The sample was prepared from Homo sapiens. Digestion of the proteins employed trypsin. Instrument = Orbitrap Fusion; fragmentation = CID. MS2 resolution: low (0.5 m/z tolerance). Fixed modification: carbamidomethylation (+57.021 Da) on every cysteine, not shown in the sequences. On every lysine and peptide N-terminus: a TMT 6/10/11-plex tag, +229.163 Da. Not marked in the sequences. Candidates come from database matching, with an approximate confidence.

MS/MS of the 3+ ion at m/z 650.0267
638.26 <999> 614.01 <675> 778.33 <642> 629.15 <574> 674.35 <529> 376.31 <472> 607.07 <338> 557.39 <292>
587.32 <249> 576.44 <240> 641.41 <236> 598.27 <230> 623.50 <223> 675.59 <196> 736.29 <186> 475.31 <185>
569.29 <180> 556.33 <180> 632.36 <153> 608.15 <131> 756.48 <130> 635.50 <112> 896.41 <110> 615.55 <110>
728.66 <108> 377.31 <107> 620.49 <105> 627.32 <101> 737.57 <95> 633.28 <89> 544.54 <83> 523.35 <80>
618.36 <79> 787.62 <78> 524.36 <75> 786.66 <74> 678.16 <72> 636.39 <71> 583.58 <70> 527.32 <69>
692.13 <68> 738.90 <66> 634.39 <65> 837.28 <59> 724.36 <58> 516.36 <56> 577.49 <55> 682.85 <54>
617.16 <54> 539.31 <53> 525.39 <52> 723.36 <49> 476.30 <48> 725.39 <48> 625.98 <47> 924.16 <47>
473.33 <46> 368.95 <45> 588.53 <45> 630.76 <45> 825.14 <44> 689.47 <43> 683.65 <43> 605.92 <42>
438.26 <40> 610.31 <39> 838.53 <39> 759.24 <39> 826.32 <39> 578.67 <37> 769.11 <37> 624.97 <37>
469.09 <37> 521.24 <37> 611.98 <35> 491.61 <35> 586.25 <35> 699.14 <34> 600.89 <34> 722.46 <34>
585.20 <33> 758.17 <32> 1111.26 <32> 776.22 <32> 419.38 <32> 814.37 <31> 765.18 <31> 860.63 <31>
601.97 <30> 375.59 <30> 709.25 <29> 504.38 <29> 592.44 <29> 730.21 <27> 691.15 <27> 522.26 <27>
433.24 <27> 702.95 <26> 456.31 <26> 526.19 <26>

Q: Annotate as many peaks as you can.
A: 376.31 -> y1 +K, 475.31 -> y2 +V, 576.44 -> y3 +T, 736.29 -> y4 +C, 638.26 -> y9++, 456.31 -> b2 +LL, 527.32 -> b3 +A, 674.35 -> b4 +M(+15.99), 556.33 -> b8++, 607.07 -> b9++ +T, 737.57 -> b11++ +CT, 377.31 -> y1 isotope, 476.30 -> y2 isotope, 577.49 -> y3 isotope

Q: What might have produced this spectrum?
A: LLAM(+15.99)PPNETCTVK [firm, 99%]